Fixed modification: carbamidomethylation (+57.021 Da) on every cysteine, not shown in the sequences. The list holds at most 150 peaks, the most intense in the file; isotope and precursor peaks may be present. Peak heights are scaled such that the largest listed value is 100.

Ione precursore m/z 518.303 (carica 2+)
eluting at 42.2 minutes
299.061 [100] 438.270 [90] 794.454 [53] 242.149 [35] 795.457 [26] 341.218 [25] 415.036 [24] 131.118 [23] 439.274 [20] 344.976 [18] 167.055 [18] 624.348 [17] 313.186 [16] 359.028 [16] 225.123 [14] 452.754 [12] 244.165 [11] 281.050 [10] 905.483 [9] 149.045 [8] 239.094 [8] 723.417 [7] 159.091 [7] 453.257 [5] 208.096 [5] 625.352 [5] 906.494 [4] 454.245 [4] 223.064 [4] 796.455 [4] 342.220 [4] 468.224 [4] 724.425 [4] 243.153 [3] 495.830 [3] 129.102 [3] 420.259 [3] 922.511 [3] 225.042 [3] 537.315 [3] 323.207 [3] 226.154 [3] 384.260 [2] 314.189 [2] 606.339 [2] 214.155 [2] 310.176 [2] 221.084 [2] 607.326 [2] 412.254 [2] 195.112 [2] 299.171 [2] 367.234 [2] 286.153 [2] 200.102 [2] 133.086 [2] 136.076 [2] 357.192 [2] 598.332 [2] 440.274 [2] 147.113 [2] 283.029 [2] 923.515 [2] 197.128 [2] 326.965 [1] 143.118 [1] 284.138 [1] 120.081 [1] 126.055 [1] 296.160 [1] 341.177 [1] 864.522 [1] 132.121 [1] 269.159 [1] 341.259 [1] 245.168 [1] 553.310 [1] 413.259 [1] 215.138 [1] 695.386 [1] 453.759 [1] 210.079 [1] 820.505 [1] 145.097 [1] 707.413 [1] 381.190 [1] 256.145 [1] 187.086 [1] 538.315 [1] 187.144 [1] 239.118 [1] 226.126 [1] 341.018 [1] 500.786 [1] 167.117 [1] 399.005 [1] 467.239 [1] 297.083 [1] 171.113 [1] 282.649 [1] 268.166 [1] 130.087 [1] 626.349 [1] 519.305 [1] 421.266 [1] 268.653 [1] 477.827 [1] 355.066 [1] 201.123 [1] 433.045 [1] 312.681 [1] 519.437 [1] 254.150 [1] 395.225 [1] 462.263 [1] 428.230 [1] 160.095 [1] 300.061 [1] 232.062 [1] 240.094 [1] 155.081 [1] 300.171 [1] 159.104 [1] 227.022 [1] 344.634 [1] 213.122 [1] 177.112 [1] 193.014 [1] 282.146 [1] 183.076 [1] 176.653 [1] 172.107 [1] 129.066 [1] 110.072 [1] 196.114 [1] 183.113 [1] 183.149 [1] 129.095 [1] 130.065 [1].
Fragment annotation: 147.113 [y1 +K] | 244.165 [y2 +P] | 341.218 [y3 +P] | 438.270 [y4 +P] | 624.348 [y5 +W] | 312.681 [y5++] | 723.417 [y6 +V] | 794.454 [y7 +A] | 922.511 [y8 +Q] | 242.149 [b2 +LQ] | 313.186 [b3 +A] | 412.254 [b4 +V] | 598.332 [b5 +W] | 695.386 [b6 +P] | 129.102 [y1-H2O] | 130.087 [y1-NH3] | 226.154 [y2-H2O] | 323.207 [y3-H2O] | 420.259 [y4-H2O] | 607.326 [y5-NH3] | 905.483 [y8-NH3] | 225.123 [b2-NH3] | 296.160 [b3-NH3] | 395.225 [b4-NH3] | 214.155 [a2] | 384.260 [a4] | 143.118 [int. AV-CO] | 167.117 [int. PP-CO] | 171.113 [int. AV] | 172.107 [int. QA-CO] | 195.112 [int. PP] | 200.102 [int. QA] | 256.145 [int. WP-CO] | 284.138 [int. WP] | 286.153 [int. VW] | 299.171 [int. QAV] | 357.192 [int. AVW] | 381.190 [int. WPP] | 454.245 [int. AVWP] | 159.091 [W immonium] | 160.095 [W immonium iso1] | 196.114 [int. PP iso1] | 226.126 [b2-NH3 iso1] | 243.153 [b2 iso1] | 245.168 [y2 iso1] | 300.171 [int. QAV iso1] | 314.189 [b3 iso1] | 342.220 [y3 iso1] | 413.259 [b4 iso1] | 421.266 [y4-H2O iso1] | 439.274 [y4 iso1] | 440.274 [y4 iso2] | 625.352 [y5 iso1] | 626.349 [y5 iso2] | 724.425 [y6 iso1] | 795.457 [y7 iso1] | 796.455 [y7 iso2] | 906.494 [y8-NH3 iso1] | 923.515 [y8 iso1]
Putative peptide: LQAVWPPPK (99%)
Modified residues: none; Chemical formula: C51H78N12O11; Monoisotopic mass: 1034.5913 Da; Intensity explained: 57%; Measured neutral mass: 1034.591 Da

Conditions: The sample was sourced from Homo sapiens. enzyme=trypsin. Fragmentation | HCD.